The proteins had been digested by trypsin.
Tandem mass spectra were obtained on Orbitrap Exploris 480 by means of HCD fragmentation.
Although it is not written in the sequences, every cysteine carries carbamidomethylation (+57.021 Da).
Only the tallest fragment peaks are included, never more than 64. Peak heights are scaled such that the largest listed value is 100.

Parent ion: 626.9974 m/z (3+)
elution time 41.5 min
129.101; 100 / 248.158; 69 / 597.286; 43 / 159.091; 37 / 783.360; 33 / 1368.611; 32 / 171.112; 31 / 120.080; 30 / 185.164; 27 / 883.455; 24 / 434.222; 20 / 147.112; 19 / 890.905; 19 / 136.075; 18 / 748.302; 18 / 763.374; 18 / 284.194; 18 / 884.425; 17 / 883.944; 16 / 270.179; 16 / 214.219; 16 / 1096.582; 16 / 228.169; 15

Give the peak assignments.
mz,ion
129.101,y(1)-H2O
136.075,imm Y
147.112,y(1)
159.091,imm W
171.112,b(2)
228.169,VK internal
248.158,y(2)
270.179,GIV internal
284.194,b(3)
434.222,y(4)
597.286,y(5)
783.360,y(6)
883.455,y(15)^2+
884.425,y(7)
1368.611,y(11)

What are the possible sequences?
1. LGIVKPWNSTWYAN[+0.9840]TK - confident

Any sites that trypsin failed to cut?
Count: 0.

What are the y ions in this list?
y1, y2, y4, y5, y6, y7, y11 and y15.

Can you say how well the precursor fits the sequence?
Compared with the calculated m/z (626.9965), the error amounts to +1.5 ppm.

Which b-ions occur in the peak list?
b2 and b3.